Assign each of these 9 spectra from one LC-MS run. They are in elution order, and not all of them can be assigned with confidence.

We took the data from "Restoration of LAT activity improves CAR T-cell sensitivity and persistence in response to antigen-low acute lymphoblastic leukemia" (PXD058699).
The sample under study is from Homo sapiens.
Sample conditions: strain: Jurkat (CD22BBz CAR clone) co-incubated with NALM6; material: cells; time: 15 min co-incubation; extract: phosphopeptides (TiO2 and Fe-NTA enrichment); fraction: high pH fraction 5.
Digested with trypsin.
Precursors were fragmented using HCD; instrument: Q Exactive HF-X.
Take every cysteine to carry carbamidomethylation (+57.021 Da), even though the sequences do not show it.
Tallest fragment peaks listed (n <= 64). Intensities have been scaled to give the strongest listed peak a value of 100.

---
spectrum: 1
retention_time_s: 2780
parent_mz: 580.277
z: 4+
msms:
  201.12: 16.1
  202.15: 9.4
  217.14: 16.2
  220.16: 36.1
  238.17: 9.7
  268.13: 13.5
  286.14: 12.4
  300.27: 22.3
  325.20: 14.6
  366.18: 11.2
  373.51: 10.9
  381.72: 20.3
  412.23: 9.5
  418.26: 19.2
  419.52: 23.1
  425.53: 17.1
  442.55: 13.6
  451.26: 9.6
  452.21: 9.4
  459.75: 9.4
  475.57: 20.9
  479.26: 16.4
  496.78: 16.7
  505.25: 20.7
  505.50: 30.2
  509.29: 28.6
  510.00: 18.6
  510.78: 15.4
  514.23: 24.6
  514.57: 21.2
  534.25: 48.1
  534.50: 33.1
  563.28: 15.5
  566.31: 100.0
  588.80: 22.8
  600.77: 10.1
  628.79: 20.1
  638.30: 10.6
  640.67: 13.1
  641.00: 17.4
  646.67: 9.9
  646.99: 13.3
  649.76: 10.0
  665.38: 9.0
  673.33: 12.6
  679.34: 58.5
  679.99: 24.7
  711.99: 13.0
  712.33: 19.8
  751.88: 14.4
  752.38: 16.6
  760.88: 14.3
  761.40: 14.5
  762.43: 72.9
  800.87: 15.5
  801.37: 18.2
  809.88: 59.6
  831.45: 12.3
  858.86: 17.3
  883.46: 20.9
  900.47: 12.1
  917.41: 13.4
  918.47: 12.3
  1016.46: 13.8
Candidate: ALPTSK(+4.03)PEGS(+79.97)LHSS(+79.97)PVGPSSSK(+4.03)
Estimated probability: 0.85
Lower-ranked matches: ALPTSK(+4.03)PEGS(+79.97)LHS(+79.97)SPVGPSSSK(+4.03) (0.10)
Same sequence; the site is what is uncertain.
Peak assignments (best match):
ion	m/z
y2-H2O	220.16
y2	238.17
internal PTS-H2O	268.13
internal PTS	286.14
y3	325.20
y8^2	381.72
y4	412.23
internal PTSK(+4.03)	418.26
y10-H3PO4^2	459.75
y5	509.29
y20^4	534.25
y20^4 iso1	534.50
y6	566.31
y7	665.38
y20^3	711.99
y20^3 iso1	712.33
y8	762.43
y16-H3PO4^2	809.88
y9-H3PO4	831.45
y16^2	858.86
y10	1016.46

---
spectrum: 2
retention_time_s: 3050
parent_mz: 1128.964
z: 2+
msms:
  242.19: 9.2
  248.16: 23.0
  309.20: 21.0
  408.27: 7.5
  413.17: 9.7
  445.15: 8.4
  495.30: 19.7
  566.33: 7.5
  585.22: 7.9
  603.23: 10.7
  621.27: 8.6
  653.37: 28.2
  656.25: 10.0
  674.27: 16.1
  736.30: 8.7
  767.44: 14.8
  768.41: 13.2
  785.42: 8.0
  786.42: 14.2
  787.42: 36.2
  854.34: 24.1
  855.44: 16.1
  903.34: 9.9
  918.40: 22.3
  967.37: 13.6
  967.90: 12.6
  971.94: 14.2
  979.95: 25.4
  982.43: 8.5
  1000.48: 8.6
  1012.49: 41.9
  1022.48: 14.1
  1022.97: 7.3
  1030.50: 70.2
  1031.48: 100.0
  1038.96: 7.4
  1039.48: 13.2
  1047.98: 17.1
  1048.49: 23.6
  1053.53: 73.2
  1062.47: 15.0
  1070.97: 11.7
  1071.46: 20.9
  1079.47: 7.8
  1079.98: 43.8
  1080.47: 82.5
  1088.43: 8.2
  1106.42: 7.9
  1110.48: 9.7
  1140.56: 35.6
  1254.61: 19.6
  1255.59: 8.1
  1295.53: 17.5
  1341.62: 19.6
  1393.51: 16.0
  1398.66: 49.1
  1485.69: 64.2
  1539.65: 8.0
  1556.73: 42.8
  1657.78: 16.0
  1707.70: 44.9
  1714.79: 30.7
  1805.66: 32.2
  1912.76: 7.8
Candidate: MS(+79.97)PM(+15.99)GTASGSNSPTSDSASVQR(+6.02)
Estimated probability: 0.80
Lower-ranked matches: M(+15.99)S(+79.97)PMGTASGSNSPTSDSASVQR(+6.02) (0.20)
Same sequence; the site is what is uncertain.
Peak assignments (best match):
ion	m/z
y2	309.20
y3	408.27
b4-H3PO4	445.15
y4	495.30
y5	566.33
b6-H3PO4	603.23
y6	653.37
b7-H3PO4	674.27
y7	768.41
y8	855.44
y20^2	979.95
y10	1053.53
precursor-H3PO4^2	1079.98
b12-H3PO4	1106.42
y11	1140.56
y12	1254.61
y13	1341.62
y14	1398.66
y15	1485.69
y16	1556.73
y17	1657.78
y18	1714.79

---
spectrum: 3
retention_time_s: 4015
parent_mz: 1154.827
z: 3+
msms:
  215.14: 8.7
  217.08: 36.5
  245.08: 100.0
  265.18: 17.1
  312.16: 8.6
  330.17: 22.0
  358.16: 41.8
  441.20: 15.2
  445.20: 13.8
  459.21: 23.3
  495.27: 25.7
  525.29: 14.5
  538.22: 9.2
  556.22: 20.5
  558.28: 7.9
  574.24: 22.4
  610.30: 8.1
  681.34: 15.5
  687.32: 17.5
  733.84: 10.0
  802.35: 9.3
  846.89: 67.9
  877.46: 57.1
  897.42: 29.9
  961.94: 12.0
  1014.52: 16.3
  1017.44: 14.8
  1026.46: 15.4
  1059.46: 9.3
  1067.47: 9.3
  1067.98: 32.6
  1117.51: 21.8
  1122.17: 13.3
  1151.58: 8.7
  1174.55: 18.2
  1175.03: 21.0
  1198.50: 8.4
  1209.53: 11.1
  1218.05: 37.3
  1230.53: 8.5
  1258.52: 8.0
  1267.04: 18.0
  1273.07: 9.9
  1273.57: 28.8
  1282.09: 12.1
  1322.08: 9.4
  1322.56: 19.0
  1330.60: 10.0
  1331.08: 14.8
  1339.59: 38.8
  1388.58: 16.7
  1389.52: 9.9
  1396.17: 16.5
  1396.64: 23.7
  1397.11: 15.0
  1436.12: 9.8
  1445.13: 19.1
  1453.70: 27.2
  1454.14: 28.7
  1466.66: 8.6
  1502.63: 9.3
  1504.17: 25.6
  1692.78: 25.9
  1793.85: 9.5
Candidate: DELTDLDQSNVT(+79.97)EETPEGEEHHPVADTENK(+4.03)
Estimated probability: 0.98
Peak assignments:
ion	m/z
internal LT	215.14
a2	217.08
b2	245.08
y2	265.18
a3	330.17
b3	358.16
b4-H2O	441.20
internal TDLD	445.20
b4	459.21
y4	495.27
b5-H2O	556.22
b5	574.24
y5	610.30
y6	681.34
b6	687.32
y13^2	733.84
b7	802.35
y15^2	846.89
y8	877.46
y16^2	897.42
y17^2	961.94
y9	1014.52
b9	1017.44
y18^2	1026.46
y19-H3PO4^2	1067.98
y20-H3PO4^2	1117.51
precursor-H3PO4^3	1122.17
y10	1151.58
y22-H3PO4^2	1218.05
y22-NH3^2	1258.52
y22^2	1267.04
y23-H3PO4^2	1282.09
y23-NH3^2	1322.56
y24-H3PO4^2	1339.59
y24^2	1388.58
y25-H2O^2	1436.12
y25^2	1445.13
y26^2	1502.63
y27-H3PO4^2	1504.17
y15	1692.78

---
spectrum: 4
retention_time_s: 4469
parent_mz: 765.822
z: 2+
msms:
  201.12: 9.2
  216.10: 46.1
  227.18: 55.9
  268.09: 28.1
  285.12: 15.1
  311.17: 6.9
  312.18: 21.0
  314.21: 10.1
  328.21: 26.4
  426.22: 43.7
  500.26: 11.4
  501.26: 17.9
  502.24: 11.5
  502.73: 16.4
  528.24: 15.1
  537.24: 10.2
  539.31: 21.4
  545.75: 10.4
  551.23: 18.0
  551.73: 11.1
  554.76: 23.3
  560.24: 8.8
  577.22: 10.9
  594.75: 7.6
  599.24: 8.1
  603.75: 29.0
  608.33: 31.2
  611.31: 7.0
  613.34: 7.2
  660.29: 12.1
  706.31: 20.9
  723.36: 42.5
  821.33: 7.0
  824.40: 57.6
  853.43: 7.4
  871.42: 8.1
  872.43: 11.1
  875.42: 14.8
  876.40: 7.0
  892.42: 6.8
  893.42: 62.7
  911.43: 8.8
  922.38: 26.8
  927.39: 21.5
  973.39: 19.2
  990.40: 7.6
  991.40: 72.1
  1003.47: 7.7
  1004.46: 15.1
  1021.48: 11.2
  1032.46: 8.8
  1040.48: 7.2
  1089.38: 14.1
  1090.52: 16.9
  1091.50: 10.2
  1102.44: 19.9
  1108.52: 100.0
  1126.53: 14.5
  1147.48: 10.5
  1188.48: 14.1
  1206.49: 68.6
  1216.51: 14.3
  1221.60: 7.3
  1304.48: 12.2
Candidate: ILSQS(+79.97)TDS(+79.97)LNMR(+6.02)
Estimated probability: 0.99
Peak assignments:
ion	m/z
internal LS	201.12
internal SQ	216.10
b2	227.18
y2	312.18
b3	314.21
y3	426.22
y4	539.31
y9-H3PO4^2	560.24
y10-H3PO4^2	603.75
y5-H3PO4	608.33
y11-H3PO4^2	660.29
y5	706.31
y6-H3PO4	723.36
y6	821.33
y7-H3PO4	824.40
y7	922.38
y8-H3PO4	991.40
y8	1089.38
y10-H3PO4	1206.49
y10	1304.48

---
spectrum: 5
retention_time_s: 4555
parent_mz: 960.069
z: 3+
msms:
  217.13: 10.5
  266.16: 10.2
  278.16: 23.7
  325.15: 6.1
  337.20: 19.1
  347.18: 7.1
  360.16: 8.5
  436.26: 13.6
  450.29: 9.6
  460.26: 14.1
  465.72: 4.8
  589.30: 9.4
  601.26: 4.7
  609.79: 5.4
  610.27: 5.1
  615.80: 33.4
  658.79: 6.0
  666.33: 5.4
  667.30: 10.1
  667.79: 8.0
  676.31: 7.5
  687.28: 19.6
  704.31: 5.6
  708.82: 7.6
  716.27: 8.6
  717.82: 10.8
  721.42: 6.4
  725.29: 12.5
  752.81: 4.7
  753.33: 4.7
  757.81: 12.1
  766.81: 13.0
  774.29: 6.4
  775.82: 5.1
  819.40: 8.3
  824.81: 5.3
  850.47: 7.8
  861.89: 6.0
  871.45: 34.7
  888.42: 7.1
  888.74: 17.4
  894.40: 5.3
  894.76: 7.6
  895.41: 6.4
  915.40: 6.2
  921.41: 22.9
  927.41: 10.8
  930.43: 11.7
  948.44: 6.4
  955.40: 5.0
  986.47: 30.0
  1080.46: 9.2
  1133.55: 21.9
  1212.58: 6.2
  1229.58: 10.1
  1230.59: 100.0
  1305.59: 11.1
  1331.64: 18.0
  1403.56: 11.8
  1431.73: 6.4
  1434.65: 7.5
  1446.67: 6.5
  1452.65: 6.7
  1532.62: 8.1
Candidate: R(+6.02)DS(+79.97)LEK(+4.03)ES(+79.97)SDDDTPFDGSNYLADK(+4.03)
Estimated probability: 0.60
Lower-ranked matches: R(+6.02)DS(+79.97)LEK(+4.03)ESS(+79.97)DDDTPFDGSNYLADK(+4.03) (0.40)
Same sequence; the site is what is uncertain.
Peak assignments (best match):
ion	m/z
y4-NH3^2	217.13
y2	266.16
b2	278.16
y3	337.20
b3-H3PO4	347.18
internal PFD	360.16
y4	450.29
b4-H3PO4	460.26
b7-H2O^2	465.72
b5-H3PO4	589.30
b10-H3PO4^2	610.27
y11^2	615.80
y12^2	666.33
b11-H3PO4^2	667.79
b5	687.28
b6-H3PO4	721.42
b12-H3PO4^2	725.29
b12^2	774.29
b13-H3PO4^2	775.82
b6	819.40
b13^2	824.81
b7-H3PO4	850.47
y8	871.45
precursor-H3PO4^3	927.41
b7-H2O	930.43
b7	948.44
b16-H3PO4^2	955.40
y9	986.47
y10	1133.55
y11-H2O	1212.58
y11	1230.59
y12	1331.64
y13	1446.67

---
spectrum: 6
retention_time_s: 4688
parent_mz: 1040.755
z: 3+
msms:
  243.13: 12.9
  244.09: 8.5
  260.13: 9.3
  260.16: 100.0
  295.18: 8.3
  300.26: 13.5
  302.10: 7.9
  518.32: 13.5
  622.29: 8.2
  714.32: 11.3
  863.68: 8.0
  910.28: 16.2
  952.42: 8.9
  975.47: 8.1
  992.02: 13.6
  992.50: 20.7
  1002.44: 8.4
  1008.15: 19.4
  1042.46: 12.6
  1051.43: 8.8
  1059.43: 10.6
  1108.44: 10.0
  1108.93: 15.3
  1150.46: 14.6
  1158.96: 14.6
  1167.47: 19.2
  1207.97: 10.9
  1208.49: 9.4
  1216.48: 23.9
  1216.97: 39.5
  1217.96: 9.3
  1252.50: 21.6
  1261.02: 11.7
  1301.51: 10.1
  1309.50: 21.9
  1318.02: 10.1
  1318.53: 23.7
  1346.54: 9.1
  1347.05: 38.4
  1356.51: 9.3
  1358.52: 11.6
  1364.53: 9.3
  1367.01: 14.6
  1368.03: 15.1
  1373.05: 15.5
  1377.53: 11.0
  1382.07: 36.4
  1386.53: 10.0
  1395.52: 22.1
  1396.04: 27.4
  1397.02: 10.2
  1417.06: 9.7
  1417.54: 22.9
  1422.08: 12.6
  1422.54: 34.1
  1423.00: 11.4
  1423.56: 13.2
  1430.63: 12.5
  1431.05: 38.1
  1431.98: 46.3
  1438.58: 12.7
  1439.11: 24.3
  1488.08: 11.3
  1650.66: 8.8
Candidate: GDEEGLLTHS(+79.97)EEELEHSQDTDADDGALQ
Estimated probability: 0.75
Lower-ranked matches: GDEEGLLT(+79.97)HSEEELEHSQDTDADDGALQ (0.10); GDEEGLLTHSEEELEHS(+79.97)QDTDADDGALQ (0.05)
Same sequence; the site is what is uncertain.
Peak assignments (best match):
ion	m/z
y2-NH3	243.13
internal QD	244.09
y2	260.16
b3	302.10
b7	714.32
b9	952.42
b19-H3PO4^2	1059.43
b19^2	1108.44
b19^2 iso1	1108.93
b20-NH3^2	1150.46
b20^2	1158.96
b21-H3PO4^2	1167.47
b21-NH3^2	1207.97
b21^2	1216.48
b21^2 iso1	1216.97
b23^2	1309.50
b24-H3PO4^2	1318.02
b24-H3PO4^2 iso1	1318.53
b25-H3PO4^2	1346.54
b24-NH3^2	1358.52
b24^2	1367.01
b12	1377.53
b26-H3PO4^2	1382.07
b25-H2O^2	1386.53
b25^2	1395.52
b26-NH3^2	1422.54
b26^2	1431.05
b27-H3PO4^2	1438.58

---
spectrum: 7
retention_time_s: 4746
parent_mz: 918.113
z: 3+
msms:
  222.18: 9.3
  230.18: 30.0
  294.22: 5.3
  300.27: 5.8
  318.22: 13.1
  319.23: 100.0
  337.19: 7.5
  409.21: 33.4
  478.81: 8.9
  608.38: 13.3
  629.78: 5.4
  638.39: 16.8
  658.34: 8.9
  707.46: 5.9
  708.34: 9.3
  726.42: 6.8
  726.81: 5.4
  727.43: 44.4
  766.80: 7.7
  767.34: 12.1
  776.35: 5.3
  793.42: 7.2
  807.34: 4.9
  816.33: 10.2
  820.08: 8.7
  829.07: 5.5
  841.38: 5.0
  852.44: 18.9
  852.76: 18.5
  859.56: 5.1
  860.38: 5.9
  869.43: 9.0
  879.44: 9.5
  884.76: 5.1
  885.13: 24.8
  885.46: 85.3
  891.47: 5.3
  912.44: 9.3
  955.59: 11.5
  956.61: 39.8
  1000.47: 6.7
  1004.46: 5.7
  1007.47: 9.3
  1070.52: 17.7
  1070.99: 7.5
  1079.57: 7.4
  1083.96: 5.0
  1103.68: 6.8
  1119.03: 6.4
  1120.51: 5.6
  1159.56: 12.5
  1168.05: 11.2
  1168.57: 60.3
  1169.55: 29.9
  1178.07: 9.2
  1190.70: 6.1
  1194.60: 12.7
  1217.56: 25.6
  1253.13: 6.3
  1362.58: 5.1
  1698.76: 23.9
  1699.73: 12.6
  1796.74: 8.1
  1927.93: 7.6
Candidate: VPAS(+79.97)PTR(+6.02)EEDSCFSFPK(+4.03)PPVDPAK(+4.03)
Estimated probability: 0.85
Peak assignments:
ion	m/z
y2	222.18
internal PK(+4.03)	230.18
y3	319.23
b4-H3PO4	337.19
internal PPVD	409.21
y9^2	478.81
internal PK(+4.03)PPVD	638.39
y7	727.43
b14-H3PO4^2	776.35
b14-H2O^2	816.33
y21^3	829.07
y8	859.56
precursor-H3PO4^3	885.46
precursor-NH3^3	912.44
y9	956.61
b17-H2O^2	1004.46
b10-H3PO4	1070.52
y10	1103.68
b21-H3PO4^2	1168.57
y11	1190.70
b21^2	1217.56
b15-H3PO4	1698.76
b15	1796.74
b17-H3PO4	1927.93

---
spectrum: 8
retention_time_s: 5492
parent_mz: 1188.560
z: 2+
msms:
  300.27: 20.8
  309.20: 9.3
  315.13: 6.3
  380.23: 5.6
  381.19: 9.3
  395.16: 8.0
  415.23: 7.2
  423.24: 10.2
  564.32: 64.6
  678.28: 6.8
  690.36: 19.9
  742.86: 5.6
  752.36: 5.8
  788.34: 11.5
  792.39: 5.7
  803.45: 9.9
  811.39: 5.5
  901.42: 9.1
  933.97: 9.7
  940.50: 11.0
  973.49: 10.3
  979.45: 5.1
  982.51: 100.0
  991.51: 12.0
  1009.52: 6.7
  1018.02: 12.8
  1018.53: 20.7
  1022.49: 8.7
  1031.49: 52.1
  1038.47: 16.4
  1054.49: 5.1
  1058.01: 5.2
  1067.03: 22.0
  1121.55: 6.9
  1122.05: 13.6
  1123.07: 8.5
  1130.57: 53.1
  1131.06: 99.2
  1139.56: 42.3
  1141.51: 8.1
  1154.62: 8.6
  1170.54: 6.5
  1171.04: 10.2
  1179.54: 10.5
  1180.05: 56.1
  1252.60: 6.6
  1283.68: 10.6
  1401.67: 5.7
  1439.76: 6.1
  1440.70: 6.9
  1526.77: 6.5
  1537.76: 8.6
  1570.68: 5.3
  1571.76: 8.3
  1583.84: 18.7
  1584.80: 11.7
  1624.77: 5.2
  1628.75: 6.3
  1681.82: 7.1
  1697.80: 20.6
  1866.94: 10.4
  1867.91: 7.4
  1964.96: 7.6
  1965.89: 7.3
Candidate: QDAPPWGSGVELTHLGS(+79.97)PSAQR(+6.02)
Estimated probability: 0.98
Peak assignments:
ion	m/z
y2	309.20
b3	315.13
y3	380.23
internal PPW	381.19
b4-NH3	395.16
y5	564.32
b6-NH3	678.28
y7-H3PO4	690.36
y7	788.34
y8-H3PO4	803.45
y8	901.42
y18-H3PO4^2	933.97
y9-H3PO4	940.50
y19-H3PO4^2	982.51
y20-H3PO4^2	1018.02
y19-H2O^2	1022.49
y19^2	1031.49
y9	1038.47
y20-H2O^2	1058.01
y20^2	1067.03
precursor-H3PO4^2	1139.56
y11-H3PO4	1154.62
precursor-H2O^2	1179.54
precursor-NH3^2	1180.05
y11	1252.60
y12-H3PO4	1283.68
y14-H3PO4	1439.76
y15-H3PO4	1526.77
y14	1537.76
b15-NH3	1571.76
y16-H3PO4	1583.84
y15	1624.77
b16-NH3	1628.75
y16	1681.82
y18-H3PO4	1866.94
y17	1867.91
y18	1964.96

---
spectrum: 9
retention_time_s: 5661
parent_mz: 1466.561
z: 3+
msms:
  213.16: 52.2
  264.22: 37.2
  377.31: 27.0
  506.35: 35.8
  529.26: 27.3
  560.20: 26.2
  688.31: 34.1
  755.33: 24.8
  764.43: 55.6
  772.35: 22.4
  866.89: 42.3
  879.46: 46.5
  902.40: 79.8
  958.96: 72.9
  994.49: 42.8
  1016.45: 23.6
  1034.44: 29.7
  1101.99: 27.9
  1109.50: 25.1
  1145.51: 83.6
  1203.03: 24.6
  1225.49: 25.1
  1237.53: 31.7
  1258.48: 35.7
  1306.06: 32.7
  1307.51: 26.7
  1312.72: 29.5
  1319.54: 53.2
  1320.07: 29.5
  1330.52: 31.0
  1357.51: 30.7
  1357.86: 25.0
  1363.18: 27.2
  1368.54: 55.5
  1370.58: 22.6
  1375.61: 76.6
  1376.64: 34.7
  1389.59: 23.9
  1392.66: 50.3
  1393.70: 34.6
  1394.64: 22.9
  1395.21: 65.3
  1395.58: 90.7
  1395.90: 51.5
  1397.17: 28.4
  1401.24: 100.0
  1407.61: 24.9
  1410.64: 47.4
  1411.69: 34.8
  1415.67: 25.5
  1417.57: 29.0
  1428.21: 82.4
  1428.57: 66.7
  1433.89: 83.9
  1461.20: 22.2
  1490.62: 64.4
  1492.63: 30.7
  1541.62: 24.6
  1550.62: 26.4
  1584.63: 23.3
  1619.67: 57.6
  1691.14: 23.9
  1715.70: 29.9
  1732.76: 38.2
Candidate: LVSNDNEFDS(+79.97)DEDEHS(+79.97)DSGNDLALEDHEDDDEEELLK(+4.03)
Estimated probability: 0.85
Lower-ranked matches: LVSNDNEFDS(+79.97)DEDEHSDS(+79.97)GNDLALEDHEDDDEEELLK(+4.03) (0.15)
Same sequence; the site is what is uncertain.
Peak assignments (best match):
ion	m/z
b2	213.16
y2	264.22
y3	377.31
y4	506.35
b5	529.26
y11^2	688.31
b7-NH3	755.33
y6	764.43
b7	772.35
y14^2	866.89
y7	879.46
y15^2	902.40
y16^2	958.96
y8	994.49
y17^2	1016.45
b9	1034.44
y19^2	1101.99
y9	1109.50
y20^2	1145.51
y21^2	1203.03
y22-H3PO4^2	1237.53
y23-H3PO4^2	1306.06
y24-H3PO4^2	1370.58
y11	1375.61
precursor-H3PO4^3	1433.89
y12	1490.62
y26-H3PO4^2	1492.63
y26^2	1541.62
y13	1619.67
y29-H3PO4^2	1691.14
y14	1732.76